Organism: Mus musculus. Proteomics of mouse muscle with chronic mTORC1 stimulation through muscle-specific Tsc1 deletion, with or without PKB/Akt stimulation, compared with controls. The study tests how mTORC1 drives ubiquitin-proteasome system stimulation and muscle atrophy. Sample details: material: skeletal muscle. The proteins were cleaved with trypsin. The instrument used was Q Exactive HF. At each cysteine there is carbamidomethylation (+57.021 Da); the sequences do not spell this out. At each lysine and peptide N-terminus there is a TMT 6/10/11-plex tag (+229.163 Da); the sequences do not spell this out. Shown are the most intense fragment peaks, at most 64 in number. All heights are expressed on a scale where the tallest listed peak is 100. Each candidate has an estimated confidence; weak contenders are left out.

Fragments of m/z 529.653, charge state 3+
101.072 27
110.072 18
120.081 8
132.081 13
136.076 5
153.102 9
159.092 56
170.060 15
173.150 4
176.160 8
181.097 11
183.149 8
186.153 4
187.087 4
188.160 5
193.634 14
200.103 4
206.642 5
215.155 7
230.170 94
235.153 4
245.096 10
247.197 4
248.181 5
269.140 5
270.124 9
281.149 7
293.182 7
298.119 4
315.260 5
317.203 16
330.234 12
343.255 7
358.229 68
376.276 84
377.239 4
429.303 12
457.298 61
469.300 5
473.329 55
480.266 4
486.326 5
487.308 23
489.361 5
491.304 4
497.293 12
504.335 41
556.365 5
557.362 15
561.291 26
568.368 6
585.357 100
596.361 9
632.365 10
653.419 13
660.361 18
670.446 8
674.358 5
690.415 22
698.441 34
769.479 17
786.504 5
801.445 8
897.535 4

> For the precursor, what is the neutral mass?
From (m/z − 1.00728) × 3 we get 1585.937 Da.

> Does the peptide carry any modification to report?
None to report.

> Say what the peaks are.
{"Imm-Q": 101.072, "Imm-W": 159.092, "int(AQ)": 200.103, "cleaved tag": 230.170, "a1": 330.234, "b1": 358.229, "y1": 376.276, "a2": 429.303, "b2": 457.298, "y2-H2O": 486.326, "y2-NH3": 487.308, "y2": 504.335, "a3": 557.362, "b3": 585.357, "a4": 670.446, "y3": 690.415, "b4": 698.441, "b5": 769.479, "y4-NH3": 801.445, "b6": 897.535}

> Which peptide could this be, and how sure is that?
QVQLAQWQK 99%

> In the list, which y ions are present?
y1, y2 and y3.

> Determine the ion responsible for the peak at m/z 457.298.
It is b2 at m/z 457.298: the first 2 residues (QV), charge 1+.